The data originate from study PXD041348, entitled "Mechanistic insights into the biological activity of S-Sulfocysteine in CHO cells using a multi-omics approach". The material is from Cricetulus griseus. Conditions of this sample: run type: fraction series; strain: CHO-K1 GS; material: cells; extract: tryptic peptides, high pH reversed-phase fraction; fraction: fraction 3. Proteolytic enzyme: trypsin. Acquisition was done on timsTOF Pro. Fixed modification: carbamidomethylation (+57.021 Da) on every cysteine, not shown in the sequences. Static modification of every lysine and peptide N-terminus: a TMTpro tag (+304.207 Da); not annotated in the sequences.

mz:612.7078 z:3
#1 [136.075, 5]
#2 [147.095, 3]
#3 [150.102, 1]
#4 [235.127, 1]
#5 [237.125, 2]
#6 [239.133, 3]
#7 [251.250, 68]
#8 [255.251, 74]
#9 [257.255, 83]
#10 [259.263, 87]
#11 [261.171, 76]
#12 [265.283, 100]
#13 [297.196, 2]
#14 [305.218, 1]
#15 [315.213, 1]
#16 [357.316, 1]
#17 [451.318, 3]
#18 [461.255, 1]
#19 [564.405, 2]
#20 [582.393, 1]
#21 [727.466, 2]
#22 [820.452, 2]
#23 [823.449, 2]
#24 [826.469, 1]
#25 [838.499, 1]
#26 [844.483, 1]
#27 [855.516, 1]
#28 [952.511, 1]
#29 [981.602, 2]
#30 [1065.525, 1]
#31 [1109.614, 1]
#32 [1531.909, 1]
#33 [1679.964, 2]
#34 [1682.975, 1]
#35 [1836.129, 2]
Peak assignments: y1 451.318, y2 564.405, y3 727.466, y4 855.516, b3 981.602, y4-NH3 838.499, imm Y 136.075
Interpretation: KEDQYLK 0.90
Mods: only the fixed ones
Elemental formula: C65[13C]21H141N13[15N]6O23
Precursor error: +2.2 ppm
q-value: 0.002
From protein: Biliverdin reductase A (Blvra, A0A8C2QCP6)
Position in protein: 193-199
Residues whose order the peaks leave open: K1-D3